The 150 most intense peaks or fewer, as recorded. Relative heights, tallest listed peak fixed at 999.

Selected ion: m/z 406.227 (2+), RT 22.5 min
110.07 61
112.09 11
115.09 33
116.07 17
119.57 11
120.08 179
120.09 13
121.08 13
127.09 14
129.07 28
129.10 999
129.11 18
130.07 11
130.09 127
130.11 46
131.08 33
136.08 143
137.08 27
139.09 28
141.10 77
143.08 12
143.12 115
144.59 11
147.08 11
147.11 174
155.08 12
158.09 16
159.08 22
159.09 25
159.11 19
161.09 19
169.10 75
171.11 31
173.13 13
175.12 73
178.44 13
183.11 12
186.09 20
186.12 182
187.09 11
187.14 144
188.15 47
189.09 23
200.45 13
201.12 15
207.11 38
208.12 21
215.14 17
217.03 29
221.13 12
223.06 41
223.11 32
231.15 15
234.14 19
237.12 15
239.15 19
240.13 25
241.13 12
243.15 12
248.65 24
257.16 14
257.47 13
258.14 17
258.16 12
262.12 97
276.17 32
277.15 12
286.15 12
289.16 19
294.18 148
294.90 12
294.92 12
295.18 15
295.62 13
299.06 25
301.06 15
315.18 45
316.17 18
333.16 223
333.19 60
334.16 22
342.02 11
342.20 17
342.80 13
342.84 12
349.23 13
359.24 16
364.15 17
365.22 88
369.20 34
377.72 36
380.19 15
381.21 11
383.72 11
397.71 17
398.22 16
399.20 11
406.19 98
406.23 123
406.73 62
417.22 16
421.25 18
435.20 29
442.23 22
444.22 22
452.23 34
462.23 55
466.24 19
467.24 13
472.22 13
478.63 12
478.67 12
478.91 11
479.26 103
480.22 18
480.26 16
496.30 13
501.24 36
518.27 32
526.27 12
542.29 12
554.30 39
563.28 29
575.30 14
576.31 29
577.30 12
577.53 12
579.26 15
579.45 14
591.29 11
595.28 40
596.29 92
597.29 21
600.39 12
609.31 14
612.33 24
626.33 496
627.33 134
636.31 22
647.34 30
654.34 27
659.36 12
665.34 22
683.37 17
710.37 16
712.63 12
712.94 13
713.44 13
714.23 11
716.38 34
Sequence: GKFNAFK
Posterior probability: 99%
Lower-ranked matches: -
Modified residues: none
Calculated mass: 810.4388 Da
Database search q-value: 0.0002
Residues whose order the peaks leave open: none
Annotation: 147.11 -> y1+, 294.18 -> y2+, 365.22 -> y3+, 479.26 -> y4+, 240.13 -> y4++, 626.33 -> y5+, 377.72 -> y6++, 186.12 -> b2+, 333.19 -> b3+, 518.27 -> b5+, 665.34 -> b6+, 129.10 -> y1-H2O+, 130.09 -> y1-NH3+, 276.17 -> y2-H2O+, 277.15 -> y2-NH3+, 462.23 -> y4-NH3+, 609.31 -> y5-NH3+, 369.20 -> y6-NH3++, 169.10 -> b2-NH3+, 315.18 -> b3-H2O+, 316.17 -> b3-NH3+, 501.24 -> b5-NH3+, 397.71 -> parent-NH3++, 406.23 -> parent++, 333.16 -> int. FNA, 480.22 -> int. FNAF, 120.08 -> F immonium, 121.08 -> F immonium 13C, 295.18 -> y2+ 13C, 334.16 -> int. FNA 13C, 398.22 -> parent-NH3++ 13C, 406.73 -> parent++ 13C, 480.26 -> y4+ 13C, 627.33 -> y5+ 13C

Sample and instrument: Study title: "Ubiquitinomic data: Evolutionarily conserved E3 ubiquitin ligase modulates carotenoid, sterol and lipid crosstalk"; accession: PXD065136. The sample under study is from Phaffia rhodozyma. Sample details: strain: CBS 6938; genotype: wild type; material: cells; time: 12 h culture; extract: K-ε-GG ubiquitin remnant peptide enrichment. The sample was digested using trypsin. These are HCD spectra acquired on Q Exactive HF-X.